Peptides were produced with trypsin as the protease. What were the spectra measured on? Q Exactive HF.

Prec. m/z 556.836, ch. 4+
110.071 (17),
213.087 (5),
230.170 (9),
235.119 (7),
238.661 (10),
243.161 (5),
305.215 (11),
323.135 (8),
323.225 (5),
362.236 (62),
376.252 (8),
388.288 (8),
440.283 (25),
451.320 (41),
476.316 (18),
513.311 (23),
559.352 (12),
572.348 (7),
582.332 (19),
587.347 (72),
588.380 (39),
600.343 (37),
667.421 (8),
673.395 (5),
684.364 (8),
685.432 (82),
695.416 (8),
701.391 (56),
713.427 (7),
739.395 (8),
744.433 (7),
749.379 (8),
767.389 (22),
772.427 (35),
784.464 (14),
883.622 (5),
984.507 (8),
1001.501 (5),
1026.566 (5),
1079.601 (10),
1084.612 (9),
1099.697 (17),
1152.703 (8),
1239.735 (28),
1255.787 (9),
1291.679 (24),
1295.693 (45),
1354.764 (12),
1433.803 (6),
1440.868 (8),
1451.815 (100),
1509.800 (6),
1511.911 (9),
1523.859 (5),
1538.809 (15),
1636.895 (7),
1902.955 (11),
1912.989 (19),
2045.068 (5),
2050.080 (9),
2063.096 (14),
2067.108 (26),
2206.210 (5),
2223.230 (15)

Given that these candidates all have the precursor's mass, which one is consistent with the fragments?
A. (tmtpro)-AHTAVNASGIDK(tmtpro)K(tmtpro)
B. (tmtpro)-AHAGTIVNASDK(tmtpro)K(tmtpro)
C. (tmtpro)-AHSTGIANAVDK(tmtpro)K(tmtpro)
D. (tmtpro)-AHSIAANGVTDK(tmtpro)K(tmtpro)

Final answer: D, (tmtpro)-AHSIAANGVTDK(tmtpro)K(tmtpro). b and y ions matched in the spectrum: 7 for A, 5 for B, 6 for C and 12 for D.

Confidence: high
Fragment ions: a4+ 685.43; y1+ 451.32; b3+ 600.34; b2+ 513.31; b3-H2O+ 582.33; immonium H 110.07; y4+ 1099.70; b5+ 784.46; intact tag 305.22; y9+ 1511.91; y6+ 1255.79; b1+ 376.25; y8+ 1440.87; b4-H2O+ 695.42; b4+ 713.43; a3+ 572.35; y2+ 883.62; b8+ 1026.57